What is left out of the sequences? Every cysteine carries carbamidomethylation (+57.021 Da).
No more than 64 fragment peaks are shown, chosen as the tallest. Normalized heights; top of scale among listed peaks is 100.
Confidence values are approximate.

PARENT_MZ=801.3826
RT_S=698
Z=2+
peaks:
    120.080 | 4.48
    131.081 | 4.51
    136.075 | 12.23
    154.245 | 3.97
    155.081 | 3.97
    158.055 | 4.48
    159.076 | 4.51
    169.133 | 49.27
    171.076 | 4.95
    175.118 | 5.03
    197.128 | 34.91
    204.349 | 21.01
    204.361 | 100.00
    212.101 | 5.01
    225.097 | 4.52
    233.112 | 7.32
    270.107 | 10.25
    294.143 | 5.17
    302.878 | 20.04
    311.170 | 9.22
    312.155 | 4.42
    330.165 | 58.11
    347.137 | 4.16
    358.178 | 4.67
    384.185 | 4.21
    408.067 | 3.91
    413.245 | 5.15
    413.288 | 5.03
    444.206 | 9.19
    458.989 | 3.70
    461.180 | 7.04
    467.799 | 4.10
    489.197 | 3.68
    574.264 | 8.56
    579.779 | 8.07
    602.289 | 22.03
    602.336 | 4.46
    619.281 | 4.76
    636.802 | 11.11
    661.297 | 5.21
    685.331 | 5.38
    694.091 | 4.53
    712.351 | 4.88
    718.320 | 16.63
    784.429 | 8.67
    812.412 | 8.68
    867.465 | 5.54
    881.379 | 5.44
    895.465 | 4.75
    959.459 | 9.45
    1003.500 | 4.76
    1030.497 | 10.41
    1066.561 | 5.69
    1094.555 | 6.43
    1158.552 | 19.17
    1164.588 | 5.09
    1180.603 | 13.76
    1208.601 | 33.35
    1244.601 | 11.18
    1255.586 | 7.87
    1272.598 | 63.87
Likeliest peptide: ASEASRPIM(+15.99)AQNPVD
Assignment confidence: confident
PTMs: oxidation on M9; Molecular formula: C65H108N20O25S; Precursor error: -0.5 ppm; Explained intensity: 44%; Bonds covered: 7 of 14; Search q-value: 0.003; From protein: Titin (Ttn, A2ASS6); Taxon: Mus musculus; Peptide ends: one end was not made by the enzyme; Residues whose order the peaks leave open: A1-S2, E3-R6, P7-M9, V14-D15
Labelled peaks: 131.081 [a2] | 159.076 [b2] | 233.112 [y2] | 270.107 [b3-H2O] | 311.170 [int(NPV)] | 312.155 [y3-H2O] | 330.165 [y3] | 347.137 [int(M(+15.99)AQ)] | 358.178 [int(PIM(+15.99))] | 444.206 [y4] | 461.180 [int(M(+15.99)AQN)] | 579.779 [b11++] | 602.289 [b6] | 636.802 [b12++] | 685.331 [b13++] | 895.465 [b9-CH4SO] | 959.459 [b9] | 1030.497 [b10] | 1094.555 [b11-CH4SO] | 1158.552 [b11] | 1208.601 [b12-CH4SO] | 1244.601 [a12] | 1272.598 [b12]

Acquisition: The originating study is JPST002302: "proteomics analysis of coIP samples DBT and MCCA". Sample species: Mus musculus. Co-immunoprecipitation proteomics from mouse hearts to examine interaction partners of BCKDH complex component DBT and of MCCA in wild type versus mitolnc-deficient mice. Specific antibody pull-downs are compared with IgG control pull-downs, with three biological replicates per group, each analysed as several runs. The sample: treatment: anti-MCCA antibody pull-down. Protease used: trypsin. Instrument: Q Exactive; fragmentation: HCD.